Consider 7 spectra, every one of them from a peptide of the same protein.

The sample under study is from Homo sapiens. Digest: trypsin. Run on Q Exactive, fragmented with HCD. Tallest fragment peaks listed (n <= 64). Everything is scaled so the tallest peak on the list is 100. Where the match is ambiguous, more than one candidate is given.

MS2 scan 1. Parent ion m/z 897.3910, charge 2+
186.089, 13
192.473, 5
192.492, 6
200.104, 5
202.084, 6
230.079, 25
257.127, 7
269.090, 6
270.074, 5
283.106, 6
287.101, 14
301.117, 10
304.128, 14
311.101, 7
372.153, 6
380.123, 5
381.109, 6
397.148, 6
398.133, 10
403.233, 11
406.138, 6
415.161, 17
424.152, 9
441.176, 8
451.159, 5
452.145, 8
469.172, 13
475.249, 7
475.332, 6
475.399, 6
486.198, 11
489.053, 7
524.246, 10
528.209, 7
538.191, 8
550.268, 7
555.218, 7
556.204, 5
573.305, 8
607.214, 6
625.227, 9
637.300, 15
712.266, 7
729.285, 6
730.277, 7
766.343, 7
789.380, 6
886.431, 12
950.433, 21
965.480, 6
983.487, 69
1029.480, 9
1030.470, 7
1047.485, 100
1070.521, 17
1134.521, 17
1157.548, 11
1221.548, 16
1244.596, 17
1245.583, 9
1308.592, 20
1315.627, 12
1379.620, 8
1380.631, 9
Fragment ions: 186.089 [int. GQ] | 200.104 [int. QA] | 202.084 [a2] | 230.079 [b2] | 257.127 [int. GQA] | 269.090 [b3-H2O] | 270.074 [b3-NH3] | 287.101 [b3] | 301.117 [int. DGQ] | 372.153 [int. DGQA] | 397.148 [b4-H2O] | 398.133 [b4-NH3] | 403.233 [y4] | 415.161 [b4] | 469.172 [b5-NH3] | 486.198 [b5] | 524.246 [y10++] | 550.268 [y5] | 555.218 [b6-H2O] | 556.204 [b6-NH3] | 573.305 [y6-CH4SO] | 637.300 [y6] | 729.285 [b8-H2O] | 730.277 [b8-NH3] | 766.343 [y7] | 789.380 [y8-CH4SO] | 886.431 [y9-CH4SO] | 950.433 [y9] | 983.487 [y10-CH4SO] | 1029.480 [y10-H2O] | 1030.470 [y10-NH3] | 1047.485 [y10] | 1070.521 [y11-CH4SO] | 1134.521 [y11] | 1157.548 [y12-CH4SO] | 1221.548 [y12] | 1308.592 [y13] | 1315.627 [y14-CH4SO] | 1379.620 [y14] | 1380.631 [y14 isotope]
Top candidate: NDGQASSSPPSESM[Oxidation]GQAK [very high, 99%]

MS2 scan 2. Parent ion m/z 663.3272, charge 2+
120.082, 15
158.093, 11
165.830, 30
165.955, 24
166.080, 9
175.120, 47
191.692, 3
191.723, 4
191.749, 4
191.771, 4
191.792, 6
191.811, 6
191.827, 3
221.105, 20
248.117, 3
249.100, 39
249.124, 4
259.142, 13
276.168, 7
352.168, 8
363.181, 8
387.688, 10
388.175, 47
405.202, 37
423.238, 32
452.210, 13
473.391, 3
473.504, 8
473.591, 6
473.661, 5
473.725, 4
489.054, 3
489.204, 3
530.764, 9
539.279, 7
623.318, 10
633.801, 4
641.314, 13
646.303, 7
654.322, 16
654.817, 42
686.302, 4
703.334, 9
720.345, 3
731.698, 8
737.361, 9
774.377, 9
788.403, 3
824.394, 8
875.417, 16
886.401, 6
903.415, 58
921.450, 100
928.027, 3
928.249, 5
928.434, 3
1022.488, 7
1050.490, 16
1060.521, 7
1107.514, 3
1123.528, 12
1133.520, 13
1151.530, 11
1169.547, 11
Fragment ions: 120.082 [imm F] | 158.093 [y1-NH3] | 175.120 [y1] | 221.105 [a2] | 249.100 [b2] | 249.124 [int. FT] | 259.142 [y2-NH3] | 276.168 [y2] | 352.168 [b6++] | 387.688 [b7++] | 388.175 [b3-NH3] | 405.202 [b3] | 423.238 [y3] | 452.210 [b8++] | 530.764 [y9-NH3++] | 539.279 [y9++] | 623.318 [y5] | 654.322 [parent-H2O++] | 654.817 [parent-NH3++] | 686.302 [b6-NH3] | 703.334 [b6] | 737.361 [y6] | 774.377 [b7] | 824.394 [y7] | 875.417 [a8] | 903.415 [b8] | 921.450 [y8] | 1022.488 [a9] | 1050.490 [b9] | 1060.521 [y9-NH3] | 1133.520 [b10-H2O] | 1151.530 [b10]
Top candidate: [Gln->pyro-Glu]-QHRPSNAEFTR [very high, 99%]

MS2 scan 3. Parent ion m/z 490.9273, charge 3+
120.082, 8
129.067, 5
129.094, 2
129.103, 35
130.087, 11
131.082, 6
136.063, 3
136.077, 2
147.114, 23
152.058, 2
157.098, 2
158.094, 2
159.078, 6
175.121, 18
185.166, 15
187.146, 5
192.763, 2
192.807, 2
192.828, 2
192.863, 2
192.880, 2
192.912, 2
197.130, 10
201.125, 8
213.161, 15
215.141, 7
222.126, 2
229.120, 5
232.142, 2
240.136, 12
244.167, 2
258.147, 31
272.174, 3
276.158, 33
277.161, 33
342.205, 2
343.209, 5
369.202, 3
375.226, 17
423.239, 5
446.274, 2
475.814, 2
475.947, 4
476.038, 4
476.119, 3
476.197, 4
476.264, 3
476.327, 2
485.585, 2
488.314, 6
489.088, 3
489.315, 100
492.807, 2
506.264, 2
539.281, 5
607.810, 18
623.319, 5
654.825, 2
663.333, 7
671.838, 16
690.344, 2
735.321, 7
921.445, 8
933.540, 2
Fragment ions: 120.082 [imm F] | 158.094 [y1-NH3] | 175.121 [y1] | 240.136 [b2-NH3] | 423.239 [y3] | 539.281 [y9++] | 607.810 [y10++] | 623.319 [y5] | 663.333 [y11-NH3++] | 671.838 [y11++] | 921.445 [y8]
Top candidate: KQHRPSNAEFTR [very high, 99%]

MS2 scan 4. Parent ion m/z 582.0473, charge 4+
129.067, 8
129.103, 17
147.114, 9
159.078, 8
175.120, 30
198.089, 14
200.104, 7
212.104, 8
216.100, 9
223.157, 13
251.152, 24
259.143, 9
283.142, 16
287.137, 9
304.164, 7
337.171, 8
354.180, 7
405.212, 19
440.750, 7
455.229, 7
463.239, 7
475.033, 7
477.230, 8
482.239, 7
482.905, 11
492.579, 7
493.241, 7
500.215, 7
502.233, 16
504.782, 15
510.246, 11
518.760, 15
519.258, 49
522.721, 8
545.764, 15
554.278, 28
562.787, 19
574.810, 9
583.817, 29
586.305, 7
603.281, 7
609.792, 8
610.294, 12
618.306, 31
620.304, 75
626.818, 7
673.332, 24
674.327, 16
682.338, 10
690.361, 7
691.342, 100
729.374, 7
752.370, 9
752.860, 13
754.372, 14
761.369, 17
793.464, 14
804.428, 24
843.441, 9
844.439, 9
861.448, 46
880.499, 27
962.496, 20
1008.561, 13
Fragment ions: 159.078 [int. TG] | 175.120 [y1] | 198.089 [int. TN-H2O] | 200.104 [int. QA] | 212.104 [int. NP] | 216.100 [int. TN] | 223.157 [a2] | 251.152 [b2] | 283.142 [int. PGQ] | 287.137 [y2-NH3] | 304.164 [y2] | 337.171 [y6-H2O++] | 354.180 [int. PGQA] | 405.212 [y3] | 455.229 [b12+++] | 482.239 [int. PGQAQ] | 502.233 [y4-NH3] | 510.246 [b9-NH3++] | 518.760 [b9++] | 519.258 [y4] | 545.764 [b10-NH3++] | 554.278 [b10++] | 603.281 [y5-NH3] | 609.792 [b11-NH3++] | 618.306 [b11++] | 620.304 [y5] | 673.332 [y6-H2O] | 682.338 [b12++] | 691.342 [y6] | 752.370 [b14-H2O++] | 752.860 [b14-NH3++] | 754.372 [b6] | 761.369 [b14++] | 804.428 [y7] | 843.441 [y8-H2O] | 844.439 [y8-H2O isotope] | 861.448 [y8] | 962.496 [y9]
Top candidate: HLM[Oxidation]KNNPGQAQQTGLATNTER [very high, 99%]

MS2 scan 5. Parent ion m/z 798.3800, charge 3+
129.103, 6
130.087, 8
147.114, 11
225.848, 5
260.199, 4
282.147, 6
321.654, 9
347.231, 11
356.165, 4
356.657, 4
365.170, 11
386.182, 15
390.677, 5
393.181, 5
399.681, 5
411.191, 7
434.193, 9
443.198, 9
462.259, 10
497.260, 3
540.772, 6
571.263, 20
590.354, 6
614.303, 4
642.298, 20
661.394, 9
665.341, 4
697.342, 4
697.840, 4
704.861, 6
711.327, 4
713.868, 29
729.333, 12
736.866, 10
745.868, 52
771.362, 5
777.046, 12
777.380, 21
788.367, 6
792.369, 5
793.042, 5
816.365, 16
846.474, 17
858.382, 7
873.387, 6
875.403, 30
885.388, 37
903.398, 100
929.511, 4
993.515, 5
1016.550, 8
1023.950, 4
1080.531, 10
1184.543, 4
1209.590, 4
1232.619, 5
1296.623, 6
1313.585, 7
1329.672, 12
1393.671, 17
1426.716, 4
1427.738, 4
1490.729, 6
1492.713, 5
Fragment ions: 129.103 [y1-H2O] | 130.087 [y1-NH3] | 147.114 [y1] | 260.199 [y2] | 282.147 [int. SPP] | 321.654 [b6++] | 347.231 [y3] | 356.165 [b7-H2O++] | 356.657 [b7-NH3++] | 365.170 [b7++] | 386.182 [b3] | 399.681 [b8-H2O++] | 411.191 [int. PPSE] | 462.259 [y4] | 497.260 [y9++] | 540.772 [y10++] | 571.263 [b5] | 590.354 [y5] | 614.303 [a6] | 642.298 [b6] | 661.394 [y6] | 665.341 [y13-CH4SO++] | 697.342 [y13++] | 697.840 [y13++ isotope] | 711.327 [b7-H2O] | 713.868 [y14-CH4SO++] | 729.333 [b7] | 736.866 [y14-H2O++] | 745.868 [y14++] | 777.046 [parent-CH4SO+++] | 777.380 [parent-CH4SO+++ isotope] | 788.367 [a8] | 792.369 [parent-H2O+++] | 816.365 [b8] | 846.474 [y8] | 875.403 [a9] | 885.388 [b9-H2O] | 903.398 [b9] | 929.511 [y9-CH4SO] | 993.515 [y9] | 1016.550 [y10-CH4SO] | 1023.950 [b20++] | 1184.543 [b12] | 1209.590 [y11] | 1232.619 [y12-CH4SO] | 1296.623 [y12] | 1313.585 [b13] | 1329.672 [y13-CH4SO] | 1393.671 [y13] | 1490.729 [y14]
Top candidate: RNDGQASSSPPSESM[Oxidation]GQAKDSIK [very high, 99%]

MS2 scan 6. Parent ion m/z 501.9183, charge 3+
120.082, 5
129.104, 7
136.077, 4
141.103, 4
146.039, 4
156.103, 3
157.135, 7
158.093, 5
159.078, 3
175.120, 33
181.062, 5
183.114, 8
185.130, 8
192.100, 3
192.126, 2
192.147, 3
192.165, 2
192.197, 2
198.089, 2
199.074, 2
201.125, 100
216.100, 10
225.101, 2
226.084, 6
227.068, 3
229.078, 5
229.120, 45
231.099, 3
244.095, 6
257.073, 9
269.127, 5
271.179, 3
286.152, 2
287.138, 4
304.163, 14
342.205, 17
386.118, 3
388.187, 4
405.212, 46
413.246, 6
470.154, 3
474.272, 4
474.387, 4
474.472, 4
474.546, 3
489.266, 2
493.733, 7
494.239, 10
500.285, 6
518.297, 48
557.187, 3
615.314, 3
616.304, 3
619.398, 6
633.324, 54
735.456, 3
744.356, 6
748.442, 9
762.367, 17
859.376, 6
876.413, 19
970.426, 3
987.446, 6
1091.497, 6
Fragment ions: 157.135 [int. LA-CO] | 158.093 [y1-NH3] | 159.078 [int. AS] | 175.120 [y1] | 185.130 [int. LA] | 198.089 [int. SQ-H2O] | 201.125 [a2] | 216.100 [int. SQ] | 226.084 [int. NE-H2O] | 229.120 [b2] | 231.099 [int. TE] | 244.095 [int. NE] | 286.152 [y2-H2O] | 287.138 [y2-NH3] | 304.163 [y2] | 342.205 [b3] | 388.187 [y3-NH3] | 405.212 [y3] | 413.246 [b4] | 493.733 [y8-H2O++] | 500.285 [y4-H2O] | 518.297 [y4] | 615.314 [y5-H2O] | 616.304 [y5-NH3] | 633.324 [y5] | 744.356 [y6-H2O] | 762.367 [y6] | 876.413 [y7] | 987.446 [y8-NH3] | 1091.497 [y9]
Top candidate: DLLASQNEDLTER [very high, 99%]

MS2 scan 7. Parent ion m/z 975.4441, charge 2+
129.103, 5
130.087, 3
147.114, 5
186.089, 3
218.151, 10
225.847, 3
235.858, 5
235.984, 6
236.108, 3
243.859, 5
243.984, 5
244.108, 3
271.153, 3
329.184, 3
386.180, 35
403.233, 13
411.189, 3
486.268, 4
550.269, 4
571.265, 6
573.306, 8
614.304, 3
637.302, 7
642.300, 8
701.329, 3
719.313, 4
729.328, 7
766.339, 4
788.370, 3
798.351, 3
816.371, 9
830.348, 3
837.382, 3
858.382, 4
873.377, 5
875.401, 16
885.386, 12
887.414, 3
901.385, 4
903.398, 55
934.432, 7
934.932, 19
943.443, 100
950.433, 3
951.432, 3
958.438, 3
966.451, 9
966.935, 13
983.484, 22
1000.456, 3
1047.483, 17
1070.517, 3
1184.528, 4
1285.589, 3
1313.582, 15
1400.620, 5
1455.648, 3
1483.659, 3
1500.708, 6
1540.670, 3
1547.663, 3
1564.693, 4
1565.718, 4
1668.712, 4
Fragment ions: 129.103 [y1-H2O] | 130.087 [y1-NH3] | 147.114 [y1] | 186.089 [int. GQ] | 218.151 [y2] | 271.153 [b2] | 329.184 [y3-NH3] | 386.180 [b3] | 403.233 [y4] | 411.189 [int. PPSE] | 486.268 [y5-CH4SO] | 550.269 [y5] | 571.265 [b5] | 573.306 [y6-CH4SO] | 614.304 [a6] | 637.302 [y6] | 642.300 [b6] | 729.328 [b7] | 766.339 [y7] | 788.370 [a8] | 798.351 [b8-H2O] | 816.371 [b8] | 875.401 [a9] | 885.386 [b9-H2O] | 903.398 [b9] | 943.443 [parent-CH4SO++] | 950.433 [y9] | 951.432 [y9 isotope] | 966.935 [parent-NH3++] | 983.484 [y10-CH4SO] | 1000.456 [b10] | 1047.483 [y10] | 1070.517 [y11-CH4SO] | 1184.528 [b12] | 1285.589 [a13] | 1313.582 [b13] | 1400.620 [b14] | 1483.659 [b15-CH4SO] | 1500.708 [y16-CH4SO] | 1540.670 [b16-CH4SO] | 1547.663 [b15] | 1564.693 [y16]
Top candidate: RNDGQASSSPPSESM[Oxidation]GQAK [very high, 99%]

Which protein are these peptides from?
Protein SLX4IP (SLX4IP, Q5VYV7).

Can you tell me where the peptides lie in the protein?
KQHRPSNAEFTR (61-72), QHRPSNAEFTR (62-72), DLLASQNEDLTER (126-138), RNDGQASSSPPSESMGQAK (205-223), RNDGQASSSPPSESMGQAKDSIK (205-227), NDGQASSSPPSESMGQAK (206-223), HLMKNNPGQAQQTGLATNTER (369-389).

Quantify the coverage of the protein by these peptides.
They cover 69 of 408 residues (17%).